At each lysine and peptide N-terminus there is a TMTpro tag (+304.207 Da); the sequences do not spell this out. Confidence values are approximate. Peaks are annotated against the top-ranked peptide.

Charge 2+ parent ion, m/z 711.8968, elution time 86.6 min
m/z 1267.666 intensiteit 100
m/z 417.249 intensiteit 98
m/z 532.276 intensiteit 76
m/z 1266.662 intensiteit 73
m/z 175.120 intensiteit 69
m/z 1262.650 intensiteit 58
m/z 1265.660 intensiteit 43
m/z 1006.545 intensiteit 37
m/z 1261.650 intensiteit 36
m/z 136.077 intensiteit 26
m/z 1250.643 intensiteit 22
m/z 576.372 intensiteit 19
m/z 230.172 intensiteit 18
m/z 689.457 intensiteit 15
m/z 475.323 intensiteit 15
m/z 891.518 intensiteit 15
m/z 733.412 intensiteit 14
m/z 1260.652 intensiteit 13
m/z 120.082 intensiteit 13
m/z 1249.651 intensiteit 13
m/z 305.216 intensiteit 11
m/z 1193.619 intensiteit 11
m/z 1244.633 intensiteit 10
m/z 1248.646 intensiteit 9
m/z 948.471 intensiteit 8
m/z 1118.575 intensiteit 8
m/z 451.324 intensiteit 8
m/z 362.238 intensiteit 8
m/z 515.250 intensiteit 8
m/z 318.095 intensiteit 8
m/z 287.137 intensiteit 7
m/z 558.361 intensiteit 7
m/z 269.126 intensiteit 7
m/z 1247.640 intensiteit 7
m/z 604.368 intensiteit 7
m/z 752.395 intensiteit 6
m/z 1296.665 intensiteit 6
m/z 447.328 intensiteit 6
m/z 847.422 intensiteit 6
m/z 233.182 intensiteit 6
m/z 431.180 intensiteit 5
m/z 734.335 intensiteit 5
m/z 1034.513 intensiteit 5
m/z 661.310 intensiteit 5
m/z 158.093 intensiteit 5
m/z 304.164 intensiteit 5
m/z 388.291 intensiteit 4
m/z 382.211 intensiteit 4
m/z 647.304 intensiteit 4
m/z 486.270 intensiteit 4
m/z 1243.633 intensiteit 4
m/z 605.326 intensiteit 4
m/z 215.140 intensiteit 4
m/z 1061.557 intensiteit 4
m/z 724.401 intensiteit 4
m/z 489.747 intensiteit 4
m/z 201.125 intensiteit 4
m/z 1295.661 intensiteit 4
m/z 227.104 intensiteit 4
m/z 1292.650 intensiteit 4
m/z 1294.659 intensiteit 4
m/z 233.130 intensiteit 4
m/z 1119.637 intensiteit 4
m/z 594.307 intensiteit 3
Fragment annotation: 175.120 y1+ +R; 304.164 y2+ +E; 417.249 y3+ +L; 532.276 y4+ +D; 647.304 y5+ +D; 734.335 y6+ +S; 847.422 y7+ +L; 948.471 y8+ +T; 1061.557 y9+ +L; 362.238 b1+ +G; 475.323 b2+ +L; 576.372 b3+ +T; 689.457 b4+ +L; 891.518 b6+ +SD; 1006.545 b7+ +D; 1119.637 b8+ +L; 158.093 y1-NH3+; 287.137 y2-NH3+; 515.250 y4-NH3+; 558.361 b3-H2O+; 447.328 a2+; 201.125 int LS; 215.140 int LT; 318.095 int SDD; 431.180 int LSDD; 305.216 cleaved tag
Leading candidate: GLTLSDDLER
Confidence: secure, 99%
PTMs: only the fixed ones | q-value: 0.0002 | Organism: Mus musculus | Neutral mass: 1421.779 Da | Residues the ladder does not order: none

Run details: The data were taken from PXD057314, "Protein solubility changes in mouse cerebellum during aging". Organism of origin: Mus musculus. Digestion protease: trypsin. Instrument and fragmentation method: Orbitrap Exploris 480, HCD.